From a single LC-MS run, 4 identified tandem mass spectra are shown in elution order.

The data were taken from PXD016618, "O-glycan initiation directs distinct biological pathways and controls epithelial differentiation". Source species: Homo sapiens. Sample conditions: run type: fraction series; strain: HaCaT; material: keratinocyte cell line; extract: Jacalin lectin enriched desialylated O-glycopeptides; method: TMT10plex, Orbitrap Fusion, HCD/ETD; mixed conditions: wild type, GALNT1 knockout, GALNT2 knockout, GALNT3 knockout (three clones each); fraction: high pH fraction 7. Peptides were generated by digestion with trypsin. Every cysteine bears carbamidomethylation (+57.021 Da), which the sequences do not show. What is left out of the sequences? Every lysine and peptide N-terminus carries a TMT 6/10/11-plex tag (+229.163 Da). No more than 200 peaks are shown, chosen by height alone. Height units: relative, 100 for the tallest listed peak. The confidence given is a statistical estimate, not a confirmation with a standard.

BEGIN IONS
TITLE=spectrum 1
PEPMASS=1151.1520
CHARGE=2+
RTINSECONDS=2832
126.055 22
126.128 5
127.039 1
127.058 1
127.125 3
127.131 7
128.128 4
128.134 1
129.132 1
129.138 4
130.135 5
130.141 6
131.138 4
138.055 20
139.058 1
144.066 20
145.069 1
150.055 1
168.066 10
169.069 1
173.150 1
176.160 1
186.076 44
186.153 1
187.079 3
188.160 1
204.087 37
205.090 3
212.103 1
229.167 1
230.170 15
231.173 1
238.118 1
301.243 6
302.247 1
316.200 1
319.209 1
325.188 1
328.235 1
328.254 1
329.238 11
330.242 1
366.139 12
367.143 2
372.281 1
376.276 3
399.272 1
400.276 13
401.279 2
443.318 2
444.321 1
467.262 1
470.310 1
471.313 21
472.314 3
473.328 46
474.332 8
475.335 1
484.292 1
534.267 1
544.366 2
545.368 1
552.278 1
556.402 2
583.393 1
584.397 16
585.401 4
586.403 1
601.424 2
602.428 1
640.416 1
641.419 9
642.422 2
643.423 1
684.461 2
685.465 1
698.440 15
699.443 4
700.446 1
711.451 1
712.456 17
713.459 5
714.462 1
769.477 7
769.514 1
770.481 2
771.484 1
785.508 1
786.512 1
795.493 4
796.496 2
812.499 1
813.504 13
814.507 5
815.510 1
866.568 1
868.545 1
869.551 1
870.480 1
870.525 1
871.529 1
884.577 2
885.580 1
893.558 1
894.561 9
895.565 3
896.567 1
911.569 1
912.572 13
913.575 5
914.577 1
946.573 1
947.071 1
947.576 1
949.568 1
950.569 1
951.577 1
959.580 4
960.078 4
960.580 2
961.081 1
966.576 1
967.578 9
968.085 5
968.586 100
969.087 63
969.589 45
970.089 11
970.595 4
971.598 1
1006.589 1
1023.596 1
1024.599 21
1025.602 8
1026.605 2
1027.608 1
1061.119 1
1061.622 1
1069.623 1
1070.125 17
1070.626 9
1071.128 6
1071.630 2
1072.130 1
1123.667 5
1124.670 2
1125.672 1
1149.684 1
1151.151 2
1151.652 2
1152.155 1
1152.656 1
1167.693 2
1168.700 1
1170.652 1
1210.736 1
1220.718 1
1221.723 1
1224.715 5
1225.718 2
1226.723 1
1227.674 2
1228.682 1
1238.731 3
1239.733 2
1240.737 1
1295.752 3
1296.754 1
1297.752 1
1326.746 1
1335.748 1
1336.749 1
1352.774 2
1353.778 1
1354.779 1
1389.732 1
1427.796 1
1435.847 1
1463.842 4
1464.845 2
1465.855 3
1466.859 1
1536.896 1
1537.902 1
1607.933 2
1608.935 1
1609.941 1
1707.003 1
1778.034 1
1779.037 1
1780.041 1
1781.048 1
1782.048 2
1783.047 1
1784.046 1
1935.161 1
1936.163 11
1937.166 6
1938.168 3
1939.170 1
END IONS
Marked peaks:
376.276 → y1 +K
473.328 → y2 +P
544.366 → y3 +A
641.419 → y4 +P
698.440 → y5 +G
769.477 → y6 +A
967.578 → y8 +PT
1024.599 → y9 +G
1123.667 → y10 +V
1224.715 → y11 +T
1352.774 → y12 +Q
1465.855 → y13 +L
1536.896 → y14 +A
1607.933 → y15 +A
329.238 → b1 +V
400.276 → b2 +A
471.313 → b3 +A
584.397 → b4 +L
712.456 → b5 +Q
813.504 → b6 +T
912.572 → b7 +V
1167.693 → b10 +GPT
1238.731 → b11 +A
1295.752 → b12 +G
1463.842 → b14 +PA
1335.748 → y12-NH3
795.493 → b6-H2O
894.561 → b7-H2O
1220.718 → b11-H2O
301.243 → a1
372.281 → a2
443.318 → a3
556.402 → a4
684.461 → a5
785.508 → a6
884.577 → a7
1210.736 → a11
1435.847 → a14
138.055 → ox HexNAc fragment
144.066 → ox HexNAc fragment
168.066 → ox HexNAc-2H2O
186.076 → ox HexNAc-H2O
204.087 → ox HexNAc
366.139 → ox HexHexNAc
968.586 → Y0^2
1070.125 → Y1^2
1936.163 → Y0
1151.151 → parent^2
230.170 → whole tag
126.128 → reporter ion
127.125 → reporter ion
127.131 → reporter ion
128.128 → reporter ion
128.134 → reporter ion
129.132 → reporter ion
129.138 → reporter ion
130.135 → reporter ion
130.141 → reporter ion
131.138 → reporter ion
139.058 → ox HexNAc fragment M+1
145.069 → ox HexNAc fragment M+1
169.069 → ox HexNAc-2H2O M+1
187.079 → ox HexNAc-H2O M+1
205.090 → ox HexNAc M+1
231.173 → whole tag M+1
302.247 → a1 M+1
330.242 → b1 M+1
367.143 → ox HexHexNAc M+1
401.279 → b2 M+1
444.321 → a3 M+1
472.314 → b3 M+1
474.332 → y2 M+1
475.335 → y2 M+2
545.368 → y3 M+1
585.401 → b4 M+1
586.403 → b4 M+2
642.422 → y4 M+1
643.423 → y4 M+2
685.465 → a5 M+1
699.443 → y5 M+1
700.446 → y5 M+2
713.459 → b5 M+1
714.462 → b5 M+2
770.481 → y6 M+1
771.484 → y6 M+2
786.512 → a6 M+1
796.496 → b6-H2O M+1
814.507 → b6 M+1
815.510 → b6 M+2
885.580 → a7 M+1
895.565 → b7-H2O M+1
896.567 → b7-H2O M+2
913.575 → b7 M+1
914.577 → b7 M+2
969.087 → Y0^2 M+1
969.589 → Y0^2 M+2
970.089 → Y0^2 M+3
1025.602 → y9 M+1
1026.605 → y9 M+2
1027.608 → y9 M+3
1070.626 → Y1^2 M+1
1071.128 → Y1^2 M+2
1071.630 → Y1^2 M+3
1124.670 → y10 M+1
1125.672 → y10 M+2
1151.652 → parent^2 M+1
1152.155 → parent^2 M+2
1152.656 → parent^2 M+3
1168.700 → b10 M+1
1221.723 → b11-H2O M+1
1225.718 → y11 M+1
1226.723 → y11 M+2
1239.733 → b11 M+1
1240.737 → b11 M+2
1296.754 → b12 M+1
1297.752 → b12 M+2
1336.749 → y12-NH3 M+1
1353.778 → y12 M+1
1354.779 → y12 M+2
1464.845 → b14 M+1
1466.859 → y13 M+1
1537.902 → y14 M+1
1608.935 → y15 M+1
1609.941 → y15 M+2
1937.166 → Y0 M+1
1938.168 → Y0 M+2
1939.170 → Y0 M+3
Leading candidate: VAALQTVGPTAGPAPK and O-linked sugar of composition HexNAc1Hex1 (+365.132 Da), position not fixed by the fragments
Reliability: probable, 90%
Measured neutral mass: 2300.289 Da

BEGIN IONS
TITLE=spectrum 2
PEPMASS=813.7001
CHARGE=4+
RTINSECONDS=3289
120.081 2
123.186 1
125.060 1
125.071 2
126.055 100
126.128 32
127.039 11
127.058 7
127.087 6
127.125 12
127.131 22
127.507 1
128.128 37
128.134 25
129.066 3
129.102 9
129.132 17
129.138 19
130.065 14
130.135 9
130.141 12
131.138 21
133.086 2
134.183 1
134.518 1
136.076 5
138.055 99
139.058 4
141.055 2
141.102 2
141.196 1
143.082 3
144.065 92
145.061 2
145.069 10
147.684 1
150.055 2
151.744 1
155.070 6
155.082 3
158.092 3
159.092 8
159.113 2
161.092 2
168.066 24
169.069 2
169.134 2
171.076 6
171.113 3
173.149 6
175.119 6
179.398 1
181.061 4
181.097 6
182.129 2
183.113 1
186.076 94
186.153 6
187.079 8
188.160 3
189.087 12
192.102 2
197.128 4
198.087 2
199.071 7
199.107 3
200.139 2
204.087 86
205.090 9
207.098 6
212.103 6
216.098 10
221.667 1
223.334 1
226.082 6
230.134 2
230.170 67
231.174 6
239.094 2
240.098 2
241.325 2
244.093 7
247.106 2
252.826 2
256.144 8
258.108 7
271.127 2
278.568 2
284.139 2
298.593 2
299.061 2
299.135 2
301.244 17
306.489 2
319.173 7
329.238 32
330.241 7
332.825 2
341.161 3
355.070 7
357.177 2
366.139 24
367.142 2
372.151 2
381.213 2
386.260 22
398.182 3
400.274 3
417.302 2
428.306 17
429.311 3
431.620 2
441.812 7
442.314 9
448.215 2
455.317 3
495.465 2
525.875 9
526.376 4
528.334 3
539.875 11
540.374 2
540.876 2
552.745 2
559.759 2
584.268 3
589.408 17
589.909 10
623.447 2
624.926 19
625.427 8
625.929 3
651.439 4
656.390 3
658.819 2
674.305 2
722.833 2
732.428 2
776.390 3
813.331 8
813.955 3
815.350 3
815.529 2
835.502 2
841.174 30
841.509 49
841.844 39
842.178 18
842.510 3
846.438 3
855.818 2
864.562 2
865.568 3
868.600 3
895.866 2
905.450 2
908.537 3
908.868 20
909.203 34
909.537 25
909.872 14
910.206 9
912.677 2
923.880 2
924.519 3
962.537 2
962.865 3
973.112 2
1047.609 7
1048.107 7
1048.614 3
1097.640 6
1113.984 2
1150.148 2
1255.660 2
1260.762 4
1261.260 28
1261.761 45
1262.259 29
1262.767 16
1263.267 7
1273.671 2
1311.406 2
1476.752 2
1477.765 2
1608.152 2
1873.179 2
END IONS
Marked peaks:
175.119 → y1 +R
319.173 → y3 +GS
448.215 → y4 +E
776.390 → y7 +VQT
1273.671 → y12
1047.609 → y18^2
329.238 → b1 +V
428.306 → b2 +V
441.812 → b4^2 +PK
539.875 → b6^2 +PV
589.408 → b7^2 +V
624.926 → b8^2 +A
158.092 → y1-NH3
216.098 → y4-NH3^2
1255.660 → y12-H2O
864.562 → b13-H2O^2
301.244 → a1
138.055 → ox HexNAc fragment
144.065 → ox HexNAc fragment
168.066 → ox HexNAc-2H2O
186.076 → ox HexNAc-H2O
204.087 → ox HexNAc
366.139 → ox HexHexNAc
841.174 → Y0^3
908.868 → Y1^3
1261.260 → Y0^2
145.061 → int. GS
169.134 → int. VP-CO
171.113 → int. VA
181.097 → int. PT-H2O
197.128 → int. VP
199.107 → int. PT
455.317 → int. PK
651.439 → int. VPKP
230.170 → whole tag
126.128 → reporter ion
127.125 → reporter ion
127.131 → reporter ion
128.128 → reporter ion
128.134 → reporter ion
129.132 → reporter ion
129.138 → reporter ion
130.135 → reporter ion
130.141 → reporter ion
131.138 → reporter ion
139.058 → ox HexNAc fragment M+1
145.069 → ox HexNAc fragment M+1
169.069 → ox HexNAc-2H2O M+1
187.079 → ox HexNAc-H2O M+1
205.090 → ox HexNAc M+1
231.174 → whole tag M+1
330.241 → b1 M+1
367.142 → ox HexHexNAc M+1
429.311 → b2 M+1
540.374 → b6^2 M+1
540.876 → b6^2 M+2
589.909 → b7^2 M+1
625.427 → b8^2 M+1
625.929 → b8^2 M+2
841.509 → Y0^3 M+1
841.844 → Y0^3 M+2
842.178 → Y0^3 M+3
909.203 → Y1^3 M+1
909.537 → Y1^3 M+2
909.872 → Y1^3 M+3
1048.107 → y18^2 M+1
1048.614 → y18^2 M+2
1261.761 → Y0^2 M+1
1262.259 → Y0^2 M+2
1262.767 → Y0^2 M+3
Leading candidate: VVPKPVVAPTLSVVQTEGSR with O-linked sugar of composition HexNAc2Hex2 (+730.264 Da) (unlocalised)
Reliability: probable, 90%
Measured neutral mass: 3250.771 Da

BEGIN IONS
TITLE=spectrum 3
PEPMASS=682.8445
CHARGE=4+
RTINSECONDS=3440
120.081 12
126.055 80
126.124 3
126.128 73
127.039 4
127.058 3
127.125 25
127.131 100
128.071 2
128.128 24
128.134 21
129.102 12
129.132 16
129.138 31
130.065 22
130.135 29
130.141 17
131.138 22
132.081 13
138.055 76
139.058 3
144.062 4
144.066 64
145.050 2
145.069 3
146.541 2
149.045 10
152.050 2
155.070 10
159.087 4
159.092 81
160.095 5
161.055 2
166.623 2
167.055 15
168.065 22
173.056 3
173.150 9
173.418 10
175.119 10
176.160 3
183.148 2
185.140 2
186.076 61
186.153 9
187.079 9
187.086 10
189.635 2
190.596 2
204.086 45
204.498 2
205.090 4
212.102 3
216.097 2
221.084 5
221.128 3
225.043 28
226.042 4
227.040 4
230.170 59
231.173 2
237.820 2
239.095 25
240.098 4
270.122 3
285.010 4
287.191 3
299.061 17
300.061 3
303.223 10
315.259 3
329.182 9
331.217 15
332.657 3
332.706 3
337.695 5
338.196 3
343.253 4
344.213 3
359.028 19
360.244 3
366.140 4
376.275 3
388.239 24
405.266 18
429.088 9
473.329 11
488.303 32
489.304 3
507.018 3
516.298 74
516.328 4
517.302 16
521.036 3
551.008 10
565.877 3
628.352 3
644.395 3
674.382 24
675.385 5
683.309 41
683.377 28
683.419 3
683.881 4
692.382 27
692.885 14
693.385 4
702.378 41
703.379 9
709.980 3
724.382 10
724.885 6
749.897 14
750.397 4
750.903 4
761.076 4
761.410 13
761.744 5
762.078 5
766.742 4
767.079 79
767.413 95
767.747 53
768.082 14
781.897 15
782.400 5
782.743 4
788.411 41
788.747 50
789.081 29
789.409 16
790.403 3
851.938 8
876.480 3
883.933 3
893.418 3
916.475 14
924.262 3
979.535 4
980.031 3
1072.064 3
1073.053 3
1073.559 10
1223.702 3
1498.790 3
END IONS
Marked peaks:
175.119 → y1 +R
724.382 → y11^2
781.897 → y12^2 +D
331.217 → b1 +T
388.239 → b2 +G
516.298 → b3 +Q
702.378 → b4 +W
916.475 → b6 +VD
692.382 → y11-CH4SO^2
1498.790 → y12-CH4SO
749.897 → y12-CH4SO^2
303.223 → a1
360.244 → a2
488.303 → a3
674.382 → a4
138.055 → ox HexNAc fragment
144.066 → ox HexNAc fragment
168.065 → ox HexNAc-2H2O
186.076 → ox HexNAc-H2O
204.086 → ox HexNAc
366.140 → ox HexHexNAc
788.411 → Y0^3
173.056 → int. DG
120.081 → imm F
159.092 → imm W
230.170 → whole tag
126.124 → reporter ion
126.128 → reporter ion
127.125 → reporter ion
127.131 → reporter ion
128.128 → reporter ion
128.134 → reporter ion
129.132 → reporter ion
129.138 → reporter ion
130.135 → reporter ion
130.141 → reporter ion
131.138 → reporter ion
139.058 → ox HexNAc fragment M+1
145.069 → ox HexNAc fragment M+1
160.095 → imm W M+1
187.079 → ox HexNAc-H2O M+1
205.090 → ox HexNAc M+1
231.173 → whole tag M+1
489.304 → a3 M+1
517.302 → b3 M+1
675.385 → a4 M+1
692.885 → y11-CH4SO^2 M+1
693.385 → y11-CH4SO^2 M+2
703.379 → b4 M+1
724.885 → y11^2 M+1
750.397 → y12-CH4SO^2 M+1
750.903 → y12-CH4SO^2 M+2
782.400 → y12^2 M+1
788.747 → Y0^3 M+1
789.081 → Y0^3 M+2
789.409 → Y0^3 M+3
Leading candidate: TGQWVDGATFTKSFGM[+15.9949]R with O-linked sugar of composition HexNAc1Hex1 (+365.132 Da); the site is not settled
Reliability: probable, 90%
Measured neutral mass: 2727.349 Da

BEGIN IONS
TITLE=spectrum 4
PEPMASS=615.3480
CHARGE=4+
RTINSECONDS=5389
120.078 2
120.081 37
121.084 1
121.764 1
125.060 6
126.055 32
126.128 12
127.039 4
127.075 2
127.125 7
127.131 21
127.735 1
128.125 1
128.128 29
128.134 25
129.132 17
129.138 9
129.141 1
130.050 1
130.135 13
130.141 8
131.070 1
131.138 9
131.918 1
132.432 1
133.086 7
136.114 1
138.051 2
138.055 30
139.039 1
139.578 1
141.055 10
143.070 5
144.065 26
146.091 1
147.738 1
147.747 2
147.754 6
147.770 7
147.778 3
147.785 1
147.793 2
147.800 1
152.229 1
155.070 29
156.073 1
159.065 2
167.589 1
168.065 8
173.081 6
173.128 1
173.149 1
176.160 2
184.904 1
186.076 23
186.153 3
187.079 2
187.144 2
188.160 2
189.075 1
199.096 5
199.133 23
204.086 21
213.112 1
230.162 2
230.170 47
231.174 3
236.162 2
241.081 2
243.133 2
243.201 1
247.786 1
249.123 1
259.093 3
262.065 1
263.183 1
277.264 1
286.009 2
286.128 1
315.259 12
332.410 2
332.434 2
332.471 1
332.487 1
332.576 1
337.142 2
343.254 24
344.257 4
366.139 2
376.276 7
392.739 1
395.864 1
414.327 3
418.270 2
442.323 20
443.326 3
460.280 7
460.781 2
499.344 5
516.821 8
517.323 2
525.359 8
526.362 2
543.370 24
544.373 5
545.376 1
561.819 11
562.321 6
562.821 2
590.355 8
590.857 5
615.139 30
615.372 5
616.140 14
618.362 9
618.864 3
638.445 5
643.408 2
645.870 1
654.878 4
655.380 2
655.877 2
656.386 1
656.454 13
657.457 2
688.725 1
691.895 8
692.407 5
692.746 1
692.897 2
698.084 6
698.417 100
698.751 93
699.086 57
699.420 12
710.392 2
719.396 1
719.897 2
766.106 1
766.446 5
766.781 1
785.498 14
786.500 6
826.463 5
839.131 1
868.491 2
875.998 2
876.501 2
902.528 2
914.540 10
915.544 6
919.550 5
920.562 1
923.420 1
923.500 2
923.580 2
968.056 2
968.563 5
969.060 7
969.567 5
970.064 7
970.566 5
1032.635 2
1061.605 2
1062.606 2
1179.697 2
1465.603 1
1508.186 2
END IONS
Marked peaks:
376.276 → y1 +K
919.550 → y6
460.280 → y6^2
1032.635 → y7 +L
516.821 → y7^2
1179.697 → y8 +F
590.355 → y8^2
654.878 → y9^2 +E
719.396 → y10^2 +E
826.463 → y12^2 +TL
875.998 → y13^2 +V
343.254 → b1 +L
442.323 → b2 +V
543.370 → b3 +T
656.454 → b4 +L
785.498 → b5 +E
914.540 → b6 +E
1061.605 → b7 +F
643.408 → y3-NH3
902.528 → y6-NH3
645.870 → y9-H2O^2
710.392 → y10-H2O^2
525.359 → b3-H2O
638.445 → b4-H2O
315.259 → a1
414.327 → a2
138.055 → ox HexNAc fragment
144.065 → ox HexNAc fragment
168.065 → ox HexNAc-2H2O
186.076 → ox HexNAc-H2O
204.086 → ox HexNAc
366.139 → ox HexHexNAc
698.417 → Y0^3
766.106 → Y1^3
241.081 → int. EE-H2O
243.133 → int. LE
259.093 → int. EE
120.081 → imm F
230.170 → whole tag
126.128 → reporter ion
127.125 → reporter ion
127.131 → reporter ion
128.125 → reporter ion
128.128 → reporter ion
128.134 → reporter ion
129.132 → reporter ion
129.138 → reporter ion
129.141 → reporter ion
130.135 → reporter ion
130.141 → reporter ion
131.138 → reporter ion
121.084 → imm F M+1
187.079 → ox HexNAc-H2O M+1
231.174 → whole tag M+1
344.257 → b1 M+1
443.326 → b2 M+1
460.781 → y6^2 M+1
517.323 → y7^2 M+1
526.362 → b3-H2O M+1
544.373 → b3 M+1
545.376 → b3 M+2
590.857 → y8^2 M+1
655.380 → y9^2 M+1
655.877 → y9^2 M+2
657.457 → b4 M+1
698.751 → Y0^3 M+1
699.086 → Y0^3 M+2
699.420 → Y0^3 M+3
719.897 → y10^2 M+1
786.500 → b5 M+1
876.501 → y13^2 M+1
915.544 → b6 M+1
1062.606 → b7 M+1
Leading candidate: LVTLEEFLASTQRK and O-linked sugar of composition HexNAc1Hex1 (+365.132 Da), position not fixed by the fragments
Reliability: probable, 90%
Measured neutral mass: 2457.363 Da